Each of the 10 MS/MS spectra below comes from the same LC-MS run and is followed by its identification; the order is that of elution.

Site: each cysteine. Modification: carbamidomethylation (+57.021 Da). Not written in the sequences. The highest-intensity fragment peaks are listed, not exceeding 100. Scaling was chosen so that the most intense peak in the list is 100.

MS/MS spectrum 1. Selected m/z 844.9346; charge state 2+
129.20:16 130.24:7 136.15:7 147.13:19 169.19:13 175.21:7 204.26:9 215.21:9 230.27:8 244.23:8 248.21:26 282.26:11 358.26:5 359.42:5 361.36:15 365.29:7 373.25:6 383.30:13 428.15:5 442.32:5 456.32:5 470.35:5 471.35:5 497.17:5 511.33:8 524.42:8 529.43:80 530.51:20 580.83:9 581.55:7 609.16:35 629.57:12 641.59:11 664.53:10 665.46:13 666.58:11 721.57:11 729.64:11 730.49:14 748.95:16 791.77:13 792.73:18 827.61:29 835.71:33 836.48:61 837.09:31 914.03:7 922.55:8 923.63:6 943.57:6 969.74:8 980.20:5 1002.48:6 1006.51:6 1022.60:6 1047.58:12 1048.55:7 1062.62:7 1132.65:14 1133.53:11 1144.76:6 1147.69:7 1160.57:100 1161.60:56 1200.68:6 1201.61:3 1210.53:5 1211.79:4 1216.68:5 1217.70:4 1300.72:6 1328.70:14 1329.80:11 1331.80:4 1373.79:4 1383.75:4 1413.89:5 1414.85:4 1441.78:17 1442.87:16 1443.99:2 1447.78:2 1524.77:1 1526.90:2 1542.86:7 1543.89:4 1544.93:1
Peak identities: 129.20 [y1-H2O], 136.15 [imm Y], 147.13 [y1], 230.27 [y2-H2O], 248.21 [y2], 358.26 [b3], 361.36 [y3], 456.32 [b4-NH3], 511.33 [y5-H2O], 524.42 [b9²⁺], 529.43 [y5], 530.51 [y5 M+1], 580.83 [b10²⁺], 609.16 [y11²⁺], 629.57 [b11²⁺], 721.57 [b13²⁺], 835.71 [precursor-H2O²⁺], 1047.58 [b9], 1048.55 [b9 M+1], 1132.65 [a10], 1160.57 [b10], 1161.60 [b10 M+1], 1216.68 [y11], 1217.70 [y11 M+1], 1300.72 [a12], 1328.70 [b12], 1329.80 [b12 M+1], 1331.80 [y12], 1441.78 [b13], 1524.77 [b14-H2O], 1542.86 [b14], 1543.89 [b14 M+1]
ID: NNEDYRSPAIPALTK
Reliability: 99%
Next best: n/a
PTMs: none

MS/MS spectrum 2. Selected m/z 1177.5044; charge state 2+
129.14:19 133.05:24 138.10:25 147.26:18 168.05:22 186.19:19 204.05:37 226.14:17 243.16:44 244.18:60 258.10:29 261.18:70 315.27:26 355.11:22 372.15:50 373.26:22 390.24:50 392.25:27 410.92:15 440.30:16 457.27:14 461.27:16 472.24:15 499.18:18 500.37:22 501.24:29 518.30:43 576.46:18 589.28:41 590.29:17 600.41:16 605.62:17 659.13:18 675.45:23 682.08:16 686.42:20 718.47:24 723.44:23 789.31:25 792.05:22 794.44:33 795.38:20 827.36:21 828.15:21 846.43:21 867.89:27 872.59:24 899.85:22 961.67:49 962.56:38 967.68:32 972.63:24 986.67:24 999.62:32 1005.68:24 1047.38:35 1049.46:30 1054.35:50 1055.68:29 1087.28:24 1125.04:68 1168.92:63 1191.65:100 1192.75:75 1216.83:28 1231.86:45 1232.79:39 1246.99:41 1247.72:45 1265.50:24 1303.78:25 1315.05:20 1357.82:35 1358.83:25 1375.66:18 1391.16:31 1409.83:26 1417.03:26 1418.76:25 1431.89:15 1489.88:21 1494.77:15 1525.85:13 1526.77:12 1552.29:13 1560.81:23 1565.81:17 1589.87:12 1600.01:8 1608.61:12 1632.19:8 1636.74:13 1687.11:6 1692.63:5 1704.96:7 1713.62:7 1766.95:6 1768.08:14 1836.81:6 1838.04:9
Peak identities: 133.05 [y1], 243.16 [y2-H2O], 244.18 [y2-NH3], 261.18 [y2], 390.24 [y3], 392.25 [b3], 500.37 [y4-H2O], 501.24 [y4-NH3], 518.30 [y4], 589.28 [y5], 590.29 [y5 M+1], 718.47 [y6], 723.44 [b6], 789.31 [y7], 794.44 [b7], 795.38 [b7 M+1], 1168.92 [precursor-H2O²⁺], 1375.66 [y12], 1494.77 [b13], 1560.81 [y14], 1565.81 [b14], 1636.74 [b15], 1836.81 [b17]
ID: FDELM[Oxidation]AAANEEKEAAEAQEQN
Reliability: 99%
Next best: n/a
PTMs: oxidation on M5

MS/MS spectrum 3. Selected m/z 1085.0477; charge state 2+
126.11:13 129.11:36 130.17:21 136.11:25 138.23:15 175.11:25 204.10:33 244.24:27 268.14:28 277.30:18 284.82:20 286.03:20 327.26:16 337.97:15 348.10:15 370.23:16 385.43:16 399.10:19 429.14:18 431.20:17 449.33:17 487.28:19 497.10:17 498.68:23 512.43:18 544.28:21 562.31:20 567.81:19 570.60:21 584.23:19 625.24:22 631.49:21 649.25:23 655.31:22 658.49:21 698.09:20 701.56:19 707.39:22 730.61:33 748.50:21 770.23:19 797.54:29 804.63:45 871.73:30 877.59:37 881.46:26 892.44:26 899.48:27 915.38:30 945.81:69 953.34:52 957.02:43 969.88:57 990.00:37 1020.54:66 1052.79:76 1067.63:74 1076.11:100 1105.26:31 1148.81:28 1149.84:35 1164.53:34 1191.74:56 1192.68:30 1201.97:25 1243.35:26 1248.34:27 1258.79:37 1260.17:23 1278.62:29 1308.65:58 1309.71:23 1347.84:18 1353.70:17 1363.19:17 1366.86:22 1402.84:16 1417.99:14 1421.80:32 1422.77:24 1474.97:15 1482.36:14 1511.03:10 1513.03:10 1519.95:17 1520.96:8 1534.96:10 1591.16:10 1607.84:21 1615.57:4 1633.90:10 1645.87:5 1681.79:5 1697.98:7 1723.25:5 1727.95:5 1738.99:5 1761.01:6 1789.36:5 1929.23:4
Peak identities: 129.11 [y1-H2O], 136.11 [imm Y], 268.14 [b3-H2O], 286.03 [b3], 431.20 [b4-H2O], 449.33 [b4], 544.28 [b5-H2O], 562.31 [b5], 631.49 [b6-H2O], 649.25 [b6], 707.39 [y6], 730.61 [b7-H2O], 748.50 [b7], 804.63 [y16²⁺], 1076.11 [precursor-H2O²⁺], 1308.65 [y13], 1309.71 [y13 M+1], 1347.84 [b14], 1421.80 [y14], 1422.77 [y14 M+1], 1607.84 [y16]
ID: ATLYLSVLGGDGTVDTDKESK
Reliability: 90%
Next best: n/a
PTMs: none

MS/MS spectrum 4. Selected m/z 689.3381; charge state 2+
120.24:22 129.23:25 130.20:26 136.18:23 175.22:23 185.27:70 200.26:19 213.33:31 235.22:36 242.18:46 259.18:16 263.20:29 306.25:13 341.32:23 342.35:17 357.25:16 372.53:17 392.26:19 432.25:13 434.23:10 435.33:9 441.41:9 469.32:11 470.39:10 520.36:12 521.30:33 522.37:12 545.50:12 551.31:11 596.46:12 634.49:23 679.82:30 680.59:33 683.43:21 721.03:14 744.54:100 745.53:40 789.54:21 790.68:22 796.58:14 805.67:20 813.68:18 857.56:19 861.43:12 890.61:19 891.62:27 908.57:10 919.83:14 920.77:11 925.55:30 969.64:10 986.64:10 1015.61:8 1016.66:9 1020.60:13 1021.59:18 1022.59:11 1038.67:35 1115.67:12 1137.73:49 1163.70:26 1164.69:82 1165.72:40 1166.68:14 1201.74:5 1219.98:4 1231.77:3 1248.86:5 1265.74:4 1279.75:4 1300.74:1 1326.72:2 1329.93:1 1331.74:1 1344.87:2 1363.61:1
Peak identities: 120.24 [imm F], 129.23 [y1-H2O], 130.20 [y1-NH3], 235.22 [a2], 263.20 [b2], 392.26 [b3], 521.30 [b4], 522.37 [b4 M+1], 634.49 [b5], 680.59 [precursor-H2O²⁺], 744.54 [y7], 745.53 [y7 M+1], 857.56 [y8], 969.64 [y9-NH3], 986.64 [y9], 1115.67 [y10], 1231.77 [b11]
ID: DFEELPPGAFQK
Reliability: 90%
Next best: n/a
PTMs: none

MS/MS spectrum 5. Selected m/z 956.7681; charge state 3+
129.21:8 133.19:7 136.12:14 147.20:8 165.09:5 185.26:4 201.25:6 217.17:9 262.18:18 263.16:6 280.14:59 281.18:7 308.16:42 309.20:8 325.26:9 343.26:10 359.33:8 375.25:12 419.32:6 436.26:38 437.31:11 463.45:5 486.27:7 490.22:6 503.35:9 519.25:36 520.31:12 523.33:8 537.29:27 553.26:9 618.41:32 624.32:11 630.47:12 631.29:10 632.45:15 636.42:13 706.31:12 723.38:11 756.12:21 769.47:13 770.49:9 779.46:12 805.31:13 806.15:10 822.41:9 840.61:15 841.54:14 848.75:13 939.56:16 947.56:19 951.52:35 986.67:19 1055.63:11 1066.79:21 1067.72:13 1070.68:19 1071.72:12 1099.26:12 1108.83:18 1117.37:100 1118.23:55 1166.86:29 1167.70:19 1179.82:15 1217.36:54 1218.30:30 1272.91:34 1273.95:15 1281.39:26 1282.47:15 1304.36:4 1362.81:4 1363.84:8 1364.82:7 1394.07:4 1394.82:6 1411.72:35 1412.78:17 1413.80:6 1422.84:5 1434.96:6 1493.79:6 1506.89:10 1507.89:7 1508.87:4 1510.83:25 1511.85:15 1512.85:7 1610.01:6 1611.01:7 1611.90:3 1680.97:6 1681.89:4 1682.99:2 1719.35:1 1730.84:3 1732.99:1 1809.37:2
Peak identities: 129.21 [y1-H2O], 133.19 [a1], 136.12 [imm Y], 147.20 [y1], 262.18 [y2], 280.14 [a2], 308.16 [b2], 375.25 [y3], 419.32 [b3-NH3], 436.26 [b3], 437.31 [b3 M+1], 486.27 [y4-NH3], 503.35 [y4], 519.25 [b4-H2O], 520.31 [b4-H2O M+1], 537.29 [b4], 618.41 [b5-H2O], 630.47 [b10²⁺], 632.45 [y5], 636.42 [b5], 706.31 [y12²⁺], 756.12 [y13²⁺], 769.47 [y6], 805.31 [y14²⁺], 822.41 [y7-H2O], 840.61 [y7], 986.67 [y17²⁺], 1066.79 [y18²⁺], 1070.68 [y9], 1071.72 [y9 M+1], 1117.37 [y19²⁺], 1166.86 [y20²⁺], 1217.36 [y21²⁺], 1281.39 [y22²⁺], 1304.36 [b22²⁺], 1411.72 [y12], 1412.78 [y12 M+1], 1493.79 [y13-NH3], 1510.83 [y13], 1511.85 [y13 M+1], 1610.01 [y14], 1611.01 [y14 M+1], 1680.97 [y15], 1681.89 [y15 M+1]
ID: CFQTVTCYQAVVNNLDDAHEQIDK
Reliability: 99%
Next best: n/a
PTMs: only the fixed ones

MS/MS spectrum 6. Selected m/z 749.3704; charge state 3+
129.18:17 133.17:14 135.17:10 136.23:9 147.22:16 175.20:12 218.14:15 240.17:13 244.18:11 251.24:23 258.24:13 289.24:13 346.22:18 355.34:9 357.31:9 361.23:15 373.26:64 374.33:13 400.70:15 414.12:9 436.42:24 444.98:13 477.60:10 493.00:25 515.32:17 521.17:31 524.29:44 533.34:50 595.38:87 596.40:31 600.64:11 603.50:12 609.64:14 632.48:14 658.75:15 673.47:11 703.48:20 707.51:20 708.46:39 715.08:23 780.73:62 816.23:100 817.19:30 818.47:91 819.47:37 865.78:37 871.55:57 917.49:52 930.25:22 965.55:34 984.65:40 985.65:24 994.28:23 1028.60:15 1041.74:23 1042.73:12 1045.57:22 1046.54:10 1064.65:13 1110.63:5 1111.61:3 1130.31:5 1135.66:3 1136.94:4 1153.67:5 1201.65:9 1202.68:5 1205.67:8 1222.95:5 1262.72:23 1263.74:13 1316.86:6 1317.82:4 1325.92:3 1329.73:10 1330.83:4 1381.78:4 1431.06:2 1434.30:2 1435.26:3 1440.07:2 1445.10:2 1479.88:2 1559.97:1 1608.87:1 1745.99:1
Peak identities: 129.18 [y1-H2O], 147.22 [y1], 258.24 [y2-H2O], 355.34 [y3-H2O], 373.26 [y3], 374.33 [y3 M+1], 436.42 [b8²⁺], 493.00 [b9²⁺], 515.32 [y4-H2O], 521.17 [b10²⁺], 533.34 [y4], 603.50 [y10²⁺], 632.48 [y5], 703.48 [y6], 715.08 [b13²⁺ or y13-H2O²⁺], 818.47 [y7], 819.47 [y7 M+1], 871.55 [b8], 917.49 [y8], 984.65 [b9], 985.65 [b9 M+1], 1028.60 [y9-NH3], 1041.74 [b10 or b19-H2O²⁺], 1045.57 [y9], 1046.54 [y9 M+1], 1201.65 [b11], 1202.68 [b11 M+1], 1205.67 [y10], 1262.72 [y11], 1263.74 [y11 M+1], 1329.73 [b12], 1330.83 [b12 M+1]
ID: VPFQSLQALGCQVDAVCPEK
Reliability: 99%
Next best: n/a
PTMs: only the fixed ones

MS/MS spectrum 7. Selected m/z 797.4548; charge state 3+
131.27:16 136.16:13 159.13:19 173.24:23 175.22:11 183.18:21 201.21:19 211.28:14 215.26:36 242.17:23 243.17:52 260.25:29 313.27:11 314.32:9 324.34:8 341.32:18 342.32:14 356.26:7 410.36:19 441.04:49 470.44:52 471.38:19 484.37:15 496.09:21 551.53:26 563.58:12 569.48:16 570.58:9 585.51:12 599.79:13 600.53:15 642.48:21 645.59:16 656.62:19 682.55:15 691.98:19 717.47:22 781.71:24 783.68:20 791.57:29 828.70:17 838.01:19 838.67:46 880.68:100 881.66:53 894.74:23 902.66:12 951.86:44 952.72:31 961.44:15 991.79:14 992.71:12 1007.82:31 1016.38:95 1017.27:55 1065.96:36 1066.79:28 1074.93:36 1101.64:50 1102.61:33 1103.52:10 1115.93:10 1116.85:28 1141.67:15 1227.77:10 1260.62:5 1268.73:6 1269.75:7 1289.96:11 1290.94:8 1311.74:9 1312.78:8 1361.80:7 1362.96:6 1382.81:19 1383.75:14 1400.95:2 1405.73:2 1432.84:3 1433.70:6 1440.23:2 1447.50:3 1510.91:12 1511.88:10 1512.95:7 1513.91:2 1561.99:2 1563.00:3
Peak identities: 215.26 [a2], 242.17 [y2-H2O], 243.17 [b2], 260.25 [y2], 324.34 [b3-H2O], 356.26 [y3-NH3], 441.04 [y8²⁺], 470.44 [y4], 551.53 [b9²⁺ or y5-H2O], 569.48 [y5], 599.79 [b10²⁺], 645.59 [y12²⁺], 656.62 [b11²⁺], 682.55 [y6], 691.98 [b12²⁺], 783.68 [y7], 791.57 [precursor-H2O³⁺], 880.68 [y8], 881.66 [y8 M+1], 902.66 [b16-H2O²⁺ or b7], 961.44 [b17²⁺], 991.79 [y9-NH3], 1016.38 [y18-H2O²⁺], 1065.96 [b19²⁺ or y19-H2O²⁺], 1074.93 [y19²⁺], 1101.64 [b9], 1102.61 [b9 M+1], 1289.96 [y12], 1290.94 [y12 M+1], 1311.74 [b11], 1312.78 [b11 M+1], 1382.81 [b12], 1383.75 [b12 M+1], 1510.91 [b13], 1511.88 [b13 M+1]
ID: LEVEFFHAQPLAQPTIVPLLK
Reliability: 99%
Next best: n/a
PTMs: none

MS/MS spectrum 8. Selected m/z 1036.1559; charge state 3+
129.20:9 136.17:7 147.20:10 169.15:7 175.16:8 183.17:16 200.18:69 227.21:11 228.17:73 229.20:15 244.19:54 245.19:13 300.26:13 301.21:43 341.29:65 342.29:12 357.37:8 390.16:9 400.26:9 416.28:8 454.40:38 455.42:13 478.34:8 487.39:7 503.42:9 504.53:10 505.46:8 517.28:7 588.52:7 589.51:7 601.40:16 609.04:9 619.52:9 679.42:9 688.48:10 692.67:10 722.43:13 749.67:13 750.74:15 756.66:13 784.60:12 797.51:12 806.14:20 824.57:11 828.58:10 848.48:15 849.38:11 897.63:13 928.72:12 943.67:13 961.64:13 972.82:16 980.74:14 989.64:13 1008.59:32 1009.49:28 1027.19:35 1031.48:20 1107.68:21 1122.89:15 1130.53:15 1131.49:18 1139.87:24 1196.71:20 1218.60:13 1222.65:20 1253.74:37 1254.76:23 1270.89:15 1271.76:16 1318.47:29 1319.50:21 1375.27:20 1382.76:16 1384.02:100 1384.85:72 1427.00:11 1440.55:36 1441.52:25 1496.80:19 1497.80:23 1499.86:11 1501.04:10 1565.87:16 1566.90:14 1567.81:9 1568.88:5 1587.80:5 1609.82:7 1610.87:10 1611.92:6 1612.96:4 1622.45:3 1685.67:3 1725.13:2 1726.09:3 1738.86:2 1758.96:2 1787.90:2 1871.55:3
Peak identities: 129.20 [y1-H2O], 147.20 [y1], 200.18 [a2], 227.21 [y2-NH3], 228.17 [b2], 244.19 [y2], 301.21 [y5²⁺ or b5²⁺], 341.29 [b3], 357.37 [y3], 454.40 [y4], 455.42 [y4 M+1], 601.40 [y5 or b5], 619.52 [b11²⁺], 688.48 [y6], 749.67 [b13²⁺], 806.14 [b14²⁺], 848.48 [y7], 1008.59 [y8], 1107.68 [y9], 1222.65 [y10], 1253.74 [b21²⁺ or y21²⁺], 1318.47 [y22²⁺ or b22-H2O²⁺], 1382.76 [y11], 1384.02 [y23²⁺], 1440.55 [y24²⁺], 1496.80 [y12 or y25²⁺], 1497.80 [b13], 1609.82 [y13], 1610.87 [b14], 1611.92 [b14 M+1], 1725.13 [b15]
ID: NLIMEDSPSHIFLLNCDVCCSFPLPK
Reliability: 99%
Next best: n/a
PTMs: only the fixed ones

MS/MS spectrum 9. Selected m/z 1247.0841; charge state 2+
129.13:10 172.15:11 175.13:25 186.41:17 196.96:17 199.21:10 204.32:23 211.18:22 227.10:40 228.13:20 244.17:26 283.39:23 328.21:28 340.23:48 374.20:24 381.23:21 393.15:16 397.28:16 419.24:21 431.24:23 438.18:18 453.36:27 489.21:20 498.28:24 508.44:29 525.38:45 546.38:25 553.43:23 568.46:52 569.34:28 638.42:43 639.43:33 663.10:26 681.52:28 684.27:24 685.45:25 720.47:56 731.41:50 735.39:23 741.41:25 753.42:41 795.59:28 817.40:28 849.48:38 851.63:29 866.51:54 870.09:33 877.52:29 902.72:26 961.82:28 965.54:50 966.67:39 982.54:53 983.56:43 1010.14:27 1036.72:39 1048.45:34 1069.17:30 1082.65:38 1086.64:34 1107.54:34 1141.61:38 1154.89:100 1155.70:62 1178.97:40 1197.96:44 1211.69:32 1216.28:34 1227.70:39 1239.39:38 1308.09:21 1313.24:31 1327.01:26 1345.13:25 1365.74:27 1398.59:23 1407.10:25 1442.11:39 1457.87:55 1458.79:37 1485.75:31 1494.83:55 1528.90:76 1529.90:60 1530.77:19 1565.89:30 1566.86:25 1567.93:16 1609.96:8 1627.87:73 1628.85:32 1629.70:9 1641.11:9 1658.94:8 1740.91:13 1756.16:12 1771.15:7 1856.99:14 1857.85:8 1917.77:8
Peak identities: 175.13 [y1], 186.41 [b2], 283.39 [b3], 489.21 [y5], 508.44 [b5-NH3], 525.38 [b5], 546.38 [y6], 638.42 [b6], 720.47 [y8], 735.39 [b7-H2O], 753.42 [b7], 817.40 [y9-H2O], 849.48 [b8-NH3], 866.51 [b8], 965.54 [b9], 966.67 [b9 M+1], 982.54 [y10], 1036.72 [b10], 1154.89 [y22²⁺], 1457.87 [y14], 1458.79 [y14 M+1], 1528.90 [y15], 1529.90 [y15 M+1], 1627.87 [y16], 1628.85 [y16 M+1], 1658.94 [b15], 1740.91 [y17]
ID: NAPELLDIVACSEVFDSSGGGAER
Reliability: 99%
Next best: n/a
PTMs: only the fixed ones

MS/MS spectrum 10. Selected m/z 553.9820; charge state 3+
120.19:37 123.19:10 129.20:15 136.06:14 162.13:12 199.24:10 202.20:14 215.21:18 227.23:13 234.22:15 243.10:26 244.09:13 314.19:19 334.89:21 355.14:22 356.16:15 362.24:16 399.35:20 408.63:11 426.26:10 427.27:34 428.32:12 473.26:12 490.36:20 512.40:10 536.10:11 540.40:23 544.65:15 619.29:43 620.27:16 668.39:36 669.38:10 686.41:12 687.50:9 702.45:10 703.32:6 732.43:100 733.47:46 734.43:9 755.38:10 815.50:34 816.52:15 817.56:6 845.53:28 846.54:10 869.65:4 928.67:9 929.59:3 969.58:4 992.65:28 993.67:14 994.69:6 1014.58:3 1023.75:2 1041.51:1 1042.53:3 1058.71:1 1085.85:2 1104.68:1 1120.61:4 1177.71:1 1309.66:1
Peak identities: 120.19 [imm F], 129.20 [y1-H2O], 215.21 [a2], 234.22 [y2], 243.10 [b2], 314.19 [b3], 334.89 [b6²⁺], 362.24 [y4], 399.35 [b7-H2O²⁺ or a4], 408.63 [b7²⁺], 427.27 [b4], 428.32 [b4 M+1], 473.26 [y5-NH3], 490.36 [y5], 512.40 [a5 or b9-H2O²⁺], 540.40 [b5], 619.29 [y6], 620.27 [y6 M+1], 668.39 [b6], 669.38 [b6 M+1], 732.43 [y7], 733.47 [y7 M+1], 815.50 [b7], 816.52 [b7 M+1], 845.53 [y8], 846.54 [y8 M+1], 928.67 [b8], 929.59 [b8 M+1], 992.65 [y9], 993.67 [y9 M+1], 1120.61 [y10]
ID: IEALIQFILEQGASK
Reliability: 99%
Next best: n/a
PTMs: none

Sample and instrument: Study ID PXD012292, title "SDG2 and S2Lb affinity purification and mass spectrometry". Source organism: Arabidopsis thaliana. Affinity purification-mass spectrometry was used to identify proteins interacting with the Arabidopsis histone H3K4 methyltransferase SDG2 and the COMPASS-like subunit S2Lb. Immunoprecipitates from myc-SDG2 and S2Lb-GFP expressing seedlings were compared with wild-type seedling controls across biological replicates. Sample details: material: seedlings; time: 10 days old. The sample was digested using trypsin. The mass spectrometer used for acquisition was Orbitrap Fusion. The fragment scans are low resolution (about ±0.5 m/z).